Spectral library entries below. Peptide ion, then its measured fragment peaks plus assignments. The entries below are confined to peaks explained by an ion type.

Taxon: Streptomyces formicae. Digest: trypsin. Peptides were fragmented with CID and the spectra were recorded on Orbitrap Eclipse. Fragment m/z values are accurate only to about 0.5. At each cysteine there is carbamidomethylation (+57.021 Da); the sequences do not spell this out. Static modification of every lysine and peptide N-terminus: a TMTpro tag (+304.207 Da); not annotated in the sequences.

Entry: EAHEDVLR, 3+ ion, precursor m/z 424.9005
632.38 ... 23 (y5 iso1), 631.40 ... 100 (y5), 506.22 ... 8 (b2 iso1), 505.28 ... 47 (b2), 503.21 ... 11 (y4 iso1), 502.32 ... 44 (y4), 493.20 ... 20 (b6(2+)), 443.65 ... 24 (b5(2+)),
435.23 ... 10 (b1 iso1), 434.25 ... 55 (b1), 418.96 ... 42 (precursor-H2O(3+)), 387.27 ... 22 (y3), 386.21 ... 49 (b4(2+)), 384.69 ... 34 (y6(2+)), 321.66 ... 57 (b3(2+)), 288.17 ... 9 (y2),
175.09 ... 12 (y1)
Est. probability: 99%